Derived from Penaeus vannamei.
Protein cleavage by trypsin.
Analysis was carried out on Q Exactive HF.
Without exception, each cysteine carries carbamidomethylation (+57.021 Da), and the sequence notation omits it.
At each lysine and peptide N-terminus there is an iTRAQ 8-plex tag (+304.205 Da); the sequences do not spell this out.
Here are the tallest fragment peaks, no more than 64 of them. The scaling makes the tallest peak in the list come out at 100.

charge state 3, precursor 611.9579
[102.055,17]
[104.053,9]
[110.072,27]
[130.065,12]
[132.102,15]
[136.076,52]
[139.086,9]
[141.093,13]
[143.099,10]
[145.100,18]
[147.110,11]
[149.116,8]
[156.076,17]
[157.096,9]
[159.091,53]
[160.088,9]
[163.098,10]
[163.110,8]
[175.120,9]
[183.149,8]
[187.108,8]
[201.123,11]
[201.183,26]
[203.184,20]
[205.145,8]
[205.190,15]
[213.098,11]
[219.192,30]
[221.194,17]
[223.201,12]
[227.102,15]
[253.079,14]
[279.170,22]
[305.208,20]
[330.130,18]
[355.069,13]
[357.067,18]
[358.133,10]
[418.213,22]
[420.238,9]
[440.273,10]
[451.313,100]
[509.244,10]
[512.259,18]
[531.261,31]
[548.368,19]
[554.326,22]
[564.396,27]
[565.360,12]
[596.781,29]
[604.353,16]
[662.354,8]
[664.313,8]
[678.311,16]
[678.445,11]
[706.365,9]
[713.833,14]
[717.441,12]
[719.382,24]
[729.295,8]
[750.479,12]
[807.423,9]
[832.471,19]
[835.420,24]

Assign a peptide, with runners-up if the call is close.
#1 YTHEPEMYAEFL | 99%

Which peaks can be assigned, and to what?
{"102.06": "Imm-E", "104.05": "Imm-M", "110.07": "Imm-H", "132.10": "y1", "136.08": "Imm-Y", "279.17": "y2", "305.21": "cleaved tag", "418.21": "b4(2+)", "440.27": "a1", "531.26": "b6(2+)", "596.78": "b7(2+)", "678.31": "b8(2+)", "713.83": "b9(2+)", "807.42": "a4", "835.42": "b4"}

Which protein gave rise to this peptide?
glutamate carboxypeptidase II (C7M84_003149, A0A423TNU3), residues 545 to 556.

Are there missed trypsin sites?
No.